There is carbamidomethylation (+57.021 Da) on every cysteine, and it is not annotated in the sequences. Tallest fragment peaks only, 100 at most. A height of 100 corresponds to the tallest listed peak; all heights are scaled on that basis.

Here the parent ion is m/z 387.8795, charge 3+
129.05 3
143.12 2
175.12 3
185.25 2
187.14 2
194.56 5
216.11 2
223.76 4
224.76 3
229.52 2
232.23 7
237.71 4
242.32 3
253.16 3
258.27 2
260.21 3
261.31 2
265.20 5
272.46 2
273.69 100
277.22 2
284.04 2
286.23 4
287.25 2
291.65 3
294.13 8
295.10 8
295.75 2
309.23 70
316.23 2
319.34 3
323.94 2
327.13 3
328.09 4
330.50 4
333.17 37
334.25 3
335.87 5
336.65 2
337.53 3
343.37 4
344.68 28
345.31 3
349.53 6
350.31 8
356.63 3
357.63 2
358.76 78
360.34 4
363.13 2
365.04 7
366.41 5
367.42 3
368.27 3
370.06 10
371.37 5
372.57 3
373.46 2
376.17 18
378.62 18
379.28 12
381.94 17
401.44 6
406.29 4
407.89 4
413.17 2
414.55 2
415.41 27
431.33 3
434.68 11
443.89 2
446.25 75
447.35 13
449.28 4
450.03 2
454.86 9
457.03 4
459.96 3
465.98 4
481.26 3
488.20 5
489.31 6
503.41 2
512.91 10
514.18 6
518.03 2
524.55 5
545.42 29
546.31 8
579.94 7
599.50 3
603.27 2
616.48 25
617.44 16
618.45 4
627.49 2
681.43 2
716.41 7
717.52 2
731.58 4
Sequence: HRHDAVLTGR
Match probability: 99%
Chemical formula: C48H80N20O14
Calculated monoisotopic mass: 1160.6163 Da
Mass error: +0.3 ppm
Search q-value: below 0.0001
Source protein: Riboflavin biosynthesis protein RibD (ribD, A0A0H3K8V2)
Protein positions: 180-189
Residues the ladder does not order: none
Fragment matches: 175.12 (y1), 232.23 (y2), 333.17 (y3), 446.25 (y4), 545.42 (y5), 616.48 (y6), 434.68 (y8^2+), 512.91 (y9^2+), 294.13 (b2), 431.33 (b3), 716.41 (b6), 358.76 (b6^2+), 415.41 (b7^2+), 381.94 (precursor-H2O^3+), 447.35 (y4 isotope), 717.52 (b6 isotope)

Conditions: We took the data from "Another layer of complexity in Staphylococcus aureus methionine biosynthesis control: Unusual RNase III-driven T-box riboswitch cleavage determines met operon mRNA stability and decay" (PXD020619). The sample material stems from Staphylococcus aureus subsp. aureus str. Newman. Recorded for this sample: strain: Newman; material: cells; medium: chemically defined medium without methionine; treatment: methionine addition after methionine deprivation; dose: 10 mM methionine; time: 240 min after methionine addition; method: Orbitrap Elite, label-free. Enzyme used for proteolysis: trypsin. Fragmentation was done with CID. Fragment masses are of low resolution, good to about 0.5 m/z.